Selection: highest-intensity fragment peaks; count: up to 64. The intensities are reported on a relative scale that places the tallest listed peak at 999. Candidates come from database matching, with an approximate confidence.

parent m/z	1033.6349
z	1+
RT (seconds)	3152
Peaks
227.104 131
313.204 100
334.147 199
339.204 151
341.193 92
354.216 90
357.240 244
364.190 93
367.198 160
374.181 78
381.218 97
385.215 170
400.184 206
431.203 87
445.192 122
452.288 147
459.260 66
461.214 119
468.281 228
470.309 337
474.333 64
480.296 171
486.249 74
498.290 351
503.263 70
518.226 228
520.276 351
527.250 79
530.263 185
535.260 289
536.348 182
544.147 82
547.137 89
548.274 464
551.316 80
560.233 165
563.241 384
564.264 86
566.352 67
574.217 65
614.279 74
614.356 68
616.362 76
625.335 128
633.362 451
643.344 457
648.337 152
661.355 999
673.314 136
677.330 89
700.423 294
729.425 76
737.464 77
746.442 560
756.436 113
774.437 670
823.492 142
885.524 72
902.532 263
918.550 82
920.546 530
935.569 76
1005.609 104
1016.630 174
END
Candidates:
* LPSSLYLKI, probability 99%
Formula: C50H84N10O13
Precursor mass error: +5.5 ppm
Share of listed intensity explained: 46%
Cleavages seen: 7 of 8
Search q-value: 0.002
Measured neutral mass: 1032.628 Da
Explained peaks: b(6) 661.355 | b(7) 774.437 | a(7) 746.442 | y(8) 920.546 | int PSSLY 548.274 | b(6)-H2O 643.344 | a(6) 633.362 | b(5) 498.290 | b(8) 902.532 | y(4) 536.348 | b(4) 385.215 | b(4)-H2O 367.198 | y(7) 823.492 | b(7)-H2O 756.436 | int SLY 364.190

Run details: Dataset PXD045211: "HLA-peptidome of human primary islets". The sample under study is from Homo sapiens. Experimental condition: material: pancreatic islets; clinical group: non-diabetic donor; treatment: none (untreated); extract: HLA class I-bound peptides (W6/32 immunoprecipitation). No enzymatic digestion preceded the measurement of these peptides. MS used: timsTOF SCP.